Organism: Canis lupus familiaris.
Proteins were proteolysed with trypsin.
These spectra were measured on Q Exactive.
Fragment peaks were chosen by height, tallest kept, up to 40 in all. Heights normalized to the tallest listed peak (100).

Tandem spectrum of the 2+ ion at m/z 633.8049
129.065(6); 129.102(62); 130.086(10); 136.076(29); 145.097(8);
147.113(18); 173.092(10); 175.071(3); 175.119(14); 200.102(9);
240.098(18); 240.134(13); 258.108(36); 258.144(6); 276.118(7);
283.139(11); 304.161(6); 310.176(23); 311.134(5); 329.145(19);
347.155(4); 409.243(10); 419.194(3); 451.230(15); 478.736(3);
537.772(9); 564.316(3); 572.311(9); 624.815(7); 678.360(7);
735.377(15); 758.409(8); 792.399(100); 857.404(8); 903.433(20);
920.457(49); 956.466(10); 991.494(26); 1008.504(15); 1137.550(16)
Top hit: SSTAQGGNIFER
Match confidence: 0.99
Modifications: none
Precursor error: -3.8 ppm
Matched intensity: 55%
Cleavages seen: 10 of 11
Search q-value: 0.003
Protein: Syndecan 4 (SDC4, A0A8C0TU12)
Protein positions: 136-147
Observed mass: 1265.595 Da
Cleavage: one end was not made by the enzyme
Stretches of unproven order: none
Annotated peaks:
175.119,y1 +R
304.161,y2 +E
451.230,y3 +F
564.316,y4 +I
678.360,y5 +N
735.377,y6 +G
792.399,y7 +G
920.457,y8 +Q
991.494,y9 +A
175.071,b2 +SS
276.118,b3 +T
347.155,b4 +A
903.433,y8-NH3
537.772,y10-H2O^2+
258.108,b3-H2O
329.145,b4-H2O
145.097,internal-TA-CO
173.092,internal-TA
200.102,internal-AQ